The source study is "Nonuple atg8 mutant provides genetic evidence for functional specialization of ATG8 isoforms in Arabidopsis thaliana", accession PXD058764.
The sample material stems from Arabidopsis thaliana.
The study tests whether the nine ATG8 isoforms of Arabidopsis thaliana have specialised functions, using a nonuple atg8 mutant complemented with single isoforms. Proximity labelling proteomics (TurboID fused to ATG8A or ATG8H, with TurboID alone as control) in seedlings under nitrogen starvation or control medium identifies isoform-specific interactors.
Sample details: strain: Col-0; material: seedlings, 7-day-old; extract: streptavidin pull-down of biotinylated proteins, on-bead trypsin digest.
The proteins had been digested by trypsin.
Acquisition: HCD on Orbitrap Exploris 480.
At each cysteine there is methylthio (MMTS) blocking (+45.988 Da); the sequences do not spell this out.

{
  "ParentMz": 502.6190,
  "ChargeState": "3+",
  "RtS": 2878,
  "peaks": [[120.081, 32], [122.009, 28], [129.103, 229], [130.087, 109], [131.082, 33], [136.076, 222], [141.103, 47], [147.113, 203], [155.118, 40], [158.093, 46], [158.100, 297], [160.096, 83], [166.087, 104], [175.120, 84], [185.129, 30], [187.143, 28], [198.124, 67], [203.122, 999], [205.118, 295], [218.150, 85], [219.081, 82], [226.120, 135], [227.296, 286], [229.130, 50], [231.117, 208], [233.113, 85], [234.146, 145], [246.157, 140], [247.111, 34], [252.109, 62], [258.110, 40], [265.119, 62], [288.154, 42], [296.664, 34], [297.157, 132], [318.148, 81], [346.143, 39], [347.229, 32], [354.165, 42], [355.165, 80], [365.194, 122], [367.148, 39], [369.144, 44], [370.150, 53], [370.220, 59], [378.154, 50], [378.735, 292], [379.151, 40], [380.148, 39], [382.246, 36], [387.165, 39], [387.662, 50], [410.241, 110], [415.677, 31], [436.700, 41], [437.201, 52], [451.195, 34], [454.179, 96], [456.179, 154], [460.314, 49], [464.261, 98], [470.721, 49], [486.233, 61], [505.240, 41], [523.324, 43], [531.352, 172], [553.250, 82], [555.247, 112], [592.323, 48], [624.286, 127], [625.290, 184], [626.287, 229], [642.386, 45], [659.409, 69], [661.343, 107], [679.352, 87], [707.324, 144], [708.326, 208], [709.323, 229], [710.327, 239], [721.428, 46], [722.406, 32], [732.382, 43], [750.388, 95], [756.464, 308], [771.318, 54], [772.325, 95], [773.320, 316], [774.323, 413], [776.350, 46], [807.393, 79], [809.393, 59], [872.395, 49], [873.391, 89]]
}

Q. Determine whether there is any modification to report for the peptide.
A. The answer is no.

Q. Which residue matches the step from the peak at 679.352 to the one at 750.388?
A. The spacing of 71.036 matches alanine (A), whose residue mass is 71.037.

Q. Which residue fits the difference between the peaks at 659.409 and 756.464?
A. Gap of 97.055 observed, consistent with residue mass 97.053 for proline (P).

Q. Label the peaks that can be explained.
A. 147.113: y1, 234.146: y2, 347.229: y3, 460.314: y4, 531.352: y5, 659.409: y6, 756.464: y7, 378.735: y7^2, 365.194: b3, 464.261: b4, 592.323: b5, 296.664: b5^2, 679.352: b6, 750.388: b7, 129.103: y1-18, 130.087: y1-17, 642.386: y6-17, 370.220: y7-17^2, 288.154: b5-17^2, 661.343: b6-18, 732.382: b7-18, 297.157: APQ internal, 410.241: PQAL internal, 523.324: PQALL internal

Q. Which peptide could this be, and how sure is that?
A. LNHVQSAPQALLSK
Posterior probability: 99%

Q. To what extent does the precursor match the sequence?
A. Theory gives m/z 502.6193; the error is then -0.7 ppm.

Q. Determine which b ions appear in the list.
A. b3, b4, b5, b6 and b7.